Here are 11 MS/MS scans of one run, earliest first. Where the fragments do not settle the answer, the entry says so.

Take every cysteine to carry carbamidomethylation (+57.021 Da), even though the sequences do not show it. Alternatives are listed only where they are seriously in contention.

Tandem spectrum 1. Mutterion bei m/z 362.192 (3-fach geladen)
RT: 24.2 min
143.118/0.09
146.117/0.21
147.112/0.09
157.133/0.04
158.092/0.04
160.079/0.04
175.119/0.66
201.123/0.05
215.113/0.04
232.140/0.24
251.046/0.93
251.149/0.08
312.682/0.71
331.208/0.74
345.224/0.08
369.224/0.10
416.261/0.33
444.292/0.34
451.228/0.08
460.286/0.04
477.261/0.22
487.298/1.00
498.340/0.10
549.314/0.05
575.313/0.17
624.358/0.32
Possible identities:
1) MTDIHAAIGR 99%
Calculated mass: 1083.5495 Da | Bond coverage: 8 of 9
Interpreted peaks: 175.119 = y_1 +R, 232.140 = y_2 +G, 345.224 = y_3 +I, 416.261 = y_4 +A, 487.298 = y_5 +A, 624.358 = y_6 +H, 312.682 = y_6++, 369.224 = y_7++ +I, 477.261 = y_9++ +TD, 158.092 = y_1-NH3, 215.113 = y_2-NH3, 251.149 = int(IH)

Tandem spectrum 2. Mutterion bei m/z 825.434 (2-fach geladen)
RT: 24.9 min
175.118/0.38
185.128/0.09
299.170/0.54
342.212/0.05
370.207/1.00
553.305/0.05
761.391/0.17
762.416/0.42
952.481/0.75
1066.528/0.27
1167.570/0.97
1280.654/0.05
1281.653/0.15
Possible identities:
1) ALNAITNPSTNSYKR 50%
2) ALNALTNPSTNSYKR 50%
Interpreted peaks, taking the likeliest candidate: 175.118 = y_1 +R, 553.305 = y_4 +SYK, 952.481 = y_8, 1066.528 = y_9 +N, 1167.570 = y_10 +T, 1280.654 = y_11 +I, 185.128 = b_2 +AL, 299.170 = b_3 +N, 370.207 = b_4 +A, 342.212 = a_4

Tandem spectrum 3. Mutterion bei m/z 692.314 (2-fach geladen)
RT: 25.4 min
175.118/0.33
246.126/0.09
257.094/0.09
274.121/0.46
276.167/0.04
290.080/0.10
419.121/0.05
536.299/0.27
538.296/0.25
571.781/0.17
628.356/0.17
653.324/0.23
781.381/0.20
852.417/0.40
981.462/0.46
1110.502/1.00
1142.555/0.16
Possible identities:
1) LCEEAQDYVTR 99%
Calculated mass: 1382.6136 Da | Bond coverage: 8 of 10
Interpreted peaks: 175.118 = y_1 +R, 276.167 = y_2 +T, 538.296 = y_4 +YV, 653.324 = y_5 +D, 781.381 = y_6 +Q, 852.417 = y_7 +A, 981.462 = y_8 +E, 1110.502 = y_9 +E, 274.121 = b_2 +LC, 246.126 = a_2, 290.080 = int(CE), 419.121 = int(CEE)

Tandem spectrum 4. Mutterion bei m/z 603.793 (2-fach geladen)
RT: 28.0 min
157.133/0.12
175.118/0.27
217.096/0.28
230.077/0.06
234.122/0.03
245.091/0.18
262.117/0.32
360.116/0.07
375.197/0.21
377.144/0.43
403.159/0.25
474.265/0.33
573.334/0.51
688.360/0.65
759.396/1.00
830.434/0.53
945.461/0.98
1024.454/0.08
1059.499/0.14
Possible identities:
1) FNDAADVVAER 99%
Calculated mass: 1205.5677 Da | Bond coverage: 9 of 10
Interpreted peaks: 175.118 = y_1 +R, 375.197 = y_3 +AE, 474.265 = y_4 +V, 573.334 = y_5 +V, 688.360 = y_6 +D, 759.396 = y_7 +A, 830.434 = y_8 +A, 945.461 = y_9 +D, 1059.499 = y_10 +N, 262.117 = b_2 +FN, 377.144 = b_3 +D, 245.091 = b_2-NH3, 360.116 = b_3-NH3, 234.122 = a_2, 230.077 = int(ND)

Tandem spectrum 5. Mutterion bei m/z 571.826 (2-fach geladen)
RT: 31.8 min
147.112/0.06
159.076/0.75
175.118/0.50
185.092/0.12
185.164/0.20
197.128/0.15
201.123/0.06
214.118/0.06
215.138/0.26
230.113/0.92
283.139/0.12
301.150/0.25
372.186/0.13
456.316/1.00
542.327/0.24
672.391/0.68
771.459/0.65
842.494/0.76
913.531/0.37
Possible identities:
1) SAAAAVTDPVLK 99%
Calculated mass: 1141.6343 Da | Bond coverage: 7 of 11
Interpreted peaks: 147.112 = y_1 +K, 456.316 = y_4 +PVL, 672.391 = y_6 +TD, 771.459 = y_7 +V, 842.494 = y_8 +A, 913.531 = y_9 +A, 159.076 = b_2 +SA, 230.113 = b_3 +A, 301.150 = b_4 +A, 372.186 = b_5 +A, 283.139 = b_4-H2O, 197.128 = int(PV), 201.123 = int(VT), 214.118 = int(AAA)

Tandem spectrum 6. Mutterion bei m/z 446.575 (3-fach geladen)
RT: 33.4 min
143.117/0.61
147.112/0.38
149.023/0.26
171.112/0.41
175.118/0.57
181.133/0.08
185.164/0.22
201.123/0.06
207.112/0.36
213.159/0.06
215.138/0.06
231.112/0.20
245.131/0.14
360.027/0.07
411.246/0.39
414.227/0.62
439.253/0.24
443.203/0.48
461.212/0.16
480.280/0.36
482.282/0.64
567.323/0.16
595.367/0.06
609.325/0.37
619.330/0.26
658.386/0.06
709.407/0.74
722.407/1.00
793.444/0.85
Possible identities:
1) QFANPANLAVHR 99%
Calculated mass: 1336.7000 Da | Bond coverage: 6 of 11
Interpreted peaks: 175.118 = y_1 +R, 411.246 = y_3 +VH, 482.282 = y_4 +A, 595.367 = y_5 +L, 709.407 = y_6 +N, 439.253 = y_8++ +PA, 461.212 = b_4, 443.203 = b_4-H2O

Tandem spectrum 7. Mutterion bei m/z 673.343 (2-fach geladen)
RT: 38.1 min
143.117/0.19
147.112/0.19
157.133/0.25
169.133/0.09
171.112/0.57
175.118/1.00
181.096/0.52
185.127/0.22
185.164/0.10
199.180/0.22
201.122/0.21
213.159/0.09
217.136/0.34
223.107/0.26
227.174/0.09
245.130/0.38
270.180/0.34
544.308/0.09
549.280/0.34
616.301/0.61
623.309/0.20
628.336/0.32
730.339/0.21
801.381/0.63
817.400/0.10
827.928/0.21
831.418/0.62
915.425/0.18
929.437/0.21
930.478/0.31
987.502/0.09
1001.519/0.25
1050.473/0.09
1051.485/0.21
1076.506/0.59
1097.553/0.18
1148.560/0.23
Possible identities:
1) GLVFQANPATGDR 90%
Calculated mass: 1344.6786 Da | Bond coverage: 7 of 12
Interpreted peaks: 175.118 = y_1 +R, 616.301 = y_6, 730.339 = y_7 +N, 801.381 = y_8 +A, 929.437 = y_9 +Q, 1076.506 = y_10 +F, 171.112 = b_2 +GL, 270.180 = b_3 +V, 143.117 = a_2, 185.164 = int(LV-CO), 213.159 = int(LV)

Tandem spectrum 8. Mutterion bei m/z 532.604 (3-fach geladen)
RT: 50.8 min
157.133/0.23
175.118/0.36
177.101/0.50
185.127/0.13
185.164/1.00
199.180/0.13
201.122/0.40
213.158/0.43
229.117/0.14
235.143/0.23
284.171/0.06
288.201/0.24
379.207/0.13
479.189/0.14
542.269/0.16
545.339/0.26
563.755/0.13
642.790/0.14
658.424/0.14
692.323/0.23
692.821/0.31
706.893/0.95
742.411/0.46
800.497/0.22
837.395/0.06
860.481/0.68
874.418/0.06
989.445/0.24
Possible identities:
1) VLVTGHDAFNYFGR 99%
Calculated mass: 1594.7892 Da | Bond coverage: 8 of 13
Interpreted peaks: 175.118 = y_1 +R, 379.207 = y_3 +FG, 542.269 = y_4 +Y, 874.418 = y_7 +AFN, 989.445 = y_8 +D, 563.755 = y_9++ +H, 642.790 = y_11++ +TG, 692.323 = y_12++ +V, 213.158 = b_2 +VL, 185.164 = a_2, 692.821 = y_12++ iso1

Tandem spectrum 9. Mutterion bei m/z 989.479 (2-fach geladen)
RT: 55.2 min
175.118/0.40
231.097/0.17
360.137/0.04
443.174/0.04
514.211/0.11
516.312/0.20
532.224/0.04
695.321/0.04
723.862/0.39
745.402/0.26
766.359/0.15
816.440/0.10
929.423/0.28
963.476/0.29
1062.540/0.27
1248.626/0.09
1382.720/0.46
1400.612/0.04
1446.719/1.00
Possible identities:
1) TEETAPTWVM(+15.99)APMVATAR 99%
Calculated mass: 1976.9336 Da | Bond coverage: 9 of 17
Interpreted peaks: 175.118 = y_1 +R, 745.402 = y_7, 816.440 = y_8 +A, 963.476 = y_9 +M(+15.99), 1062.540 = y_10 +V, 1248.626 = y_11 +W, 1446.719 = y_13 +PT, 723.862 = y_13++, 231.097 = b_2 +TE, 360.137 = b_3 +E, 532.224 = b_5 +TA, 1382.720 = y_13-CH4SO, 443.174 = b_4-H2O, 514.211 = b_5-H2O

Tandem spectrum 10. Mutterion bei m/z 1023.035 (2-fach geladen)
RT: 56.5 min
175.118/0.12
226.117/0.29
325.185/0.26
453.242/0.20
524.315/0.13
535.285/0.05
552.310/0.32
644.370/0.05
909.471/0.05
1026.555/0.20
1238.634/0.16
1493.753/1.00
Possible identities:
1) VGAPQVPGTPDPVADAAEVVR 90%
Calculated mass: 2044.0589 Da | Bond coverage: 8 of 20
Interpreted peaks: 175.118 = y_1 +R, 644.370 = y_6, 1026.555 = y_10, 1238.634 = y_12 +PD, 1493.753 = y_15 +PGT, 909.471 = y_18++ +PQV, 325.185 = b_4, 453.242 = b_5 +Q, 552.310 = b_6 +V, 535.285 = b_6-NH3, 524.315 = a_6, 226.117 = int(PQ)

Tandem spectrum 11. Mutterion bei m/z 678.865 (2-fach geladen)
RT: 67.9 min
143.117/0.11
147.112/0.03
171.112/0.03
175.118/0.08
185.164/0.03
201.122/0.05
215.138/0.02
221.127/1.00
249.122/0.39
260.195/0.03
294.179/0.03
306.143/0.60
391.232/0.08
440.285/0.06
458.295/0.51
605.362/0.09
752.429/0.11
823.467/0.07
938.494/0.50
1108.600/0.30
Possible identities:
1) TFGIDAFFPTIK 99%
Calculated mass: 1355.7125 Da | Bond coverage: 9 of 11
Interpreted peaks: 147.112 = y_1 +K, 260.195 = y_2 +I, 458.295 = y_4 +PT, 605.362 = y_5 +F, 752.429 = y_6 +F, 823.467 = y_7 +A, 938.494 = y_8 +D, 1108.600 = y_10 +GI, 249.122 = b_2 +TF, 306.143 = b_3 +G, 440.285 = y_4-H2O, 221.127 = a_2, 143.117 = int(GI-CO), 171.112 = int(GI), 215.138 = int(TI)

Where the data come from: Ancient dental calculus from individuals of the western Eurasian steppe, from the Eneolithic to the Late Bronze Age, was analysed by shotgun palaeoproteomics. The aim was to detect dietary milk proteins and their animal source, and to test whether dairying began at the start of the Early Bronze Age. Each run is one individual's calculus extract. The sample: organism: Homo sapiens; material: dental calculus (ancient). Proteins were digested with trypsin. Note that the instrument was Q Exactive HF.